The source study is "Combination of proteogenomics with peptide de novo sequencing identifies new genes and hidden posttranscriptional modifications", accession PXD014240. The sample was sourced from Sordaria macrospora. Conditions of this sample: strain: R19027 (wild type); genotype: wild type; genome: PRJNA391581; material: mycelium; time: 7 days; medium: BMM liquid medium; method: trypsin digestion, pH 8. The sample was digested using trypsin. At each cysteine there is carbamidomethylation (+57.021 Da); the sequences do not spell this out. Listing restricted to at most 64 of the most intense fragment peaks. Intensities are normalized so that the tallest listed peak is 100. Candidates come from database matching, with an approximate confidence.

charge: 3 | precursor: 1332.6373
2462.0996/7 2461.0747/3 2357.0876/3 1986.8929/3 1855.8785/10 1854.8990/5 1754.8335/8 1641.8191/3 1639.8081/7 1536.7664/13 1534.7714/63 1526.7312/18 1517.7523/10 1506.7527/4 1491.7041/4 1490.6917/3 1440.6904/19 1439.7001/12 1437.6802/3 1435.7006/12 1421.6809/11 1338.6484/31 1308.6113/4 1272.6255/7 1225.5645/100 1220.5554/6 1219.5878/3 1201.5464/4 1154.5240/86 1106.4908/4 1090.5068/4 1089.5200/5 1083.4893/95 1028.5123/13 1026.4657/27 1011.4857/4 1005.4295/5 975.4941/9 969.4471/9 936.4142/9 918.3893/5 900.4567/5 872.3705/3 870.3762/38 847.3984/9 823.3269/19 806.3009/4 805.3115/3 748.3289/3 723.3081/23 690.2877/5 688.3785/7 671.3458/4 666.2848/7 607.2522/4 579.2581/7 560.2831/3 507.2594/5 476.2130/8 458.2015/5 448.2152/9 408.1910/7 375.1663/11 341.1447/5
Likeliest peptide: LGFQNKPDQPFYVPYNTMTDLSTLAAGGVFGSMGSER
Confidence in the match: 99%
Lower-ranked matches: nothing close
Modified residues: none; Calculated mass: 3994.8870 Da; Error: +0.8 ppm; Intensity explained: 80%; Bonds covered: 23 of 36; Precursor neutral mass: 3994.890 Da; Order not fixed by the main ion series: L1-N5, P7-D8, P10-F11, P14-M18, G34-R37
Annotated peaks: 448.2152 is y4; 579.2581 is y5; 666.2848 is y6; 723.3081 is y7; 870.3762 is y8; 969.4471 is y9; 1026.4657 is y10; 1083.4893 is y11; 1154.5240 is y12; 1225.5645 is y13; 1338.6484 is y14; 1439.7001 is y15; 1526.7312 is y16; 1639.8081 is y17; 1754.8335 is y18; 1855.8785 is y19; 2462.0996 is y24; 560.2831 is b5; 688.3785 is b6; 900.4567 is b8; 1028.5123 is b9; 1272.6255 is b11; 1435.7006 is b12; 1534.7714 is b13; 2357.0876 is b20; 1421.6809 is b25++; 476.2130 is y9-H2O++; 671.3458 is b6-NH3; 1011.4857 is b9-NH3; 1517.7523 is b13-NH3; 341.1447 is internal PDQ; 375.1663 is internal PYN; 408.1910 is internal PFY; 507.2594 is internal PFYV; 607.2522 is internal PYNTM; 748.3289 is internal PDQPFY